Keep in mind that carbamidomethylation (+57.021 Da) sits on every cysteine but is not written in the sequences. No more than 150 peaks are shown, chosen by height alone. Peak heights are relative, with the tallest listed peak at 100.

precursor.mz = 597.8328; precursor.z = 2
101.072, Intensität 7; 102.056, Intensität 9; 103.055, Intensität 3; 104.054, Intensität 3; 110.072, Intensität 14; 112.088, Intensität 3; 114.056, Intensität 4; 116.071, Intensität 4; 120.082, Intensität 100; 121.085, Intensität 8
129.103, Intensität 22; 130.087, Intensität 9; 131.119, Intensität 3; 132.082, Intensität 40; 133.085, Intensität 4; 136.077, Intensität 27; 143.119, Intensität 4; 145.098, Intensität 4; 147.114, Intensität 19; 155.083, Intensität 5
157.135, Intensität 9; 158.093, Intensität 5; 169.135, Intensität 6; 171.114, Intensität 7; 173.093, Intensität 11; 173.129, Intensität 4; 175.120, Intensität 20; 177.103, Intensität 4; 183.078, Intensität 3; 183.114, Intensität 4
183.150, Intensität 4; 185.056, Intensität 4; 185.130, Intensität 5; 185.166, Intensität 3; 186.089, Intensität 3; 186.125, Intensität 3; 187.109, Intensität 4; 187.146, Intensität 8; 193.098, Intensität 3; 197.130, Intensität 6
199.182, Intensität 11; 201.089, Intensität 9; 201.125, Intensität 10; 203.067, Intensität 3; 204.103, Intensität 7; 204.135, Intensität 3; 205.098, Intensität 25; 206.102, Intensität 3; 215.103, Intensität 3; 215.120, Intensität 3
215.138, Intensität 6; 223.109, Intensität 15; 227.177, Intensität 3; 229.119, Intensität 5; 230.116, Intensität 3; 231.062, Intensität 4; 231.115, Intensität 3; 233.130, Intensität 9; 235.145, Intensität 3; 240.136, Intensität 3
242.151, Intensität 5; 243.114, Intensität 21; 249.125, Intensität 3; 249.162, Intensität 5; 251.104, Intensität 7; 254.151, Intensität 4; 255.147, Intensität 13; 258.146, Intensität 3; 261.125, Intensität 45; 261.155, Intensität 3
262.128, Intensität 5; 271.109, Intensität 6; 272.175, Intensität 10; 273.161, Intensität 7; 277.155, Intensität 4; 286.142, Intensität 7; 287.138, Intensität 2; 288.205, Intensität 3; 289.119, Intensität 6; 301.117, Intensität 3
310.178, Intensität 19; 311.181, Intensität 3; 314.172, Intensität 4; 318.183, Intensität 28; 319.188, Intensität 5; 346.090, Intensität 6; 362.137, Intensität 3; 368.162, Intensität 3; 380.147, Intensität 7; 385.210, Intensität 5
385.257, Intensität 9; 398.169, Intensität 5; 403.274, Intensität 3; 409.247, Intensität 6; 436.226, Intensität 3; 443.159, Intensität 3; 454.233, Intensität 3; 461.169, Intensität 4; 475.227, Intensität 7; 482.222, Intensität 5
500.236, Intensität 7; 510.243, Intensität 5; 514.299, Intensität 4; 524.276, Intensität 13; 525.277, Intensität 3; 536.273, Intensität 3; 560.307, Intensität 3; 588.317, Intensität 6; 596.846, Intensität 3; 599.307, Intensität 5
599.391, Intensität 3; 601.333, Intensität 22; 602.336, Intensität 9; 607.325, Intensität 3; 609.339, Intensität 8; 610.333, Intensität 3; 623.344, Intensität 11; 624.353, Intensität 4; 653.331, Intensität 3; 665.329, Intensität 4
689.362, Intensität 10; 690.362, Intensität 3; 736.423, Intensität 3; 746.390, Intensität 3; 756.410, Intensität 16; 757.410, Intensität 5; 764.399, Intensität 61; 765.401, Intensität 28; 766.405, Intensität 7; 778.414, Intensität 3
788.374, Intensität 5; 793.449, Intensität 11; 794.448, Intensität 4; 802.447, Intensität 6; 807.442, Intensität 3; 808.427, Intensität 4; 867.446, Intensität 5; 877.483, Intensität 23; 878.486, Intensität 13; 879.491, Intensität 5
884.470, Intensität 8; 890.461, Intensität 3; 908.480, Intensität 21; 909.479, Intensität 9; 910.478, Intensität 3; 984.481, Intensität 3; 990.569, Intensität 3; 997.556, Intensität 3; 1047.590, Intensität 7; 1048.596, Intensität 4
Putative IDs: {"FGLIYSELPR": 0.99}
Molecular formula: C57H87N13O15 | Calculated monoisotopic mass: 1193.6445 Da | Precursor mass error: +5.5 ppm | Explained intensity: 38% | Bonds covered: 9 of 9 | From protein: DUF4484 domain-containing protein (CAALFM_C300160CA, Q5A7K9) | Taxon: Candida albicans | Stretches of unproven order: none
Annotation: 102.056 is E immonium, 112.088 is R-NH3 immonium, 120.082 is F immonium, 121.085 is F immonium 13C, 136.077 is Y immonium, 158.093 is y1-NH3, 175.120 is y1, 177.103 is a2, 205.098 is b2, 206.102 is b2 13C, 255.147 is y2-NH3, 272.175 is y2, 318.183 is b3, 319.188 is b3 13C, 362.137 is int(YSE-H2O), 380.147 is int(YSE), 385.257 is y3, 514.299 is y4, 601.333 is y5, 602.336 is y5 13C, 746.390 is y6-H2O, 764.399 is y6, 765.401 is y6 13C, 766.405 is y6 13C2, 877.483 is y7, 878.486 is y7 13C, 879.491 is y7 13C2, 990.569 is y8, 1047.590 is y9, 1048.596 is y9 13C

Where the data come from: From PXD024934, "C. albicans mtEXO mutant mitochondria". Biological source: Candida albicans. Conditions of this sample: material: isolated mitochondria; extract: FASP trypsin digest. Digestion: trypsin. Setup: LTQ Orbitrap Elite, HCD.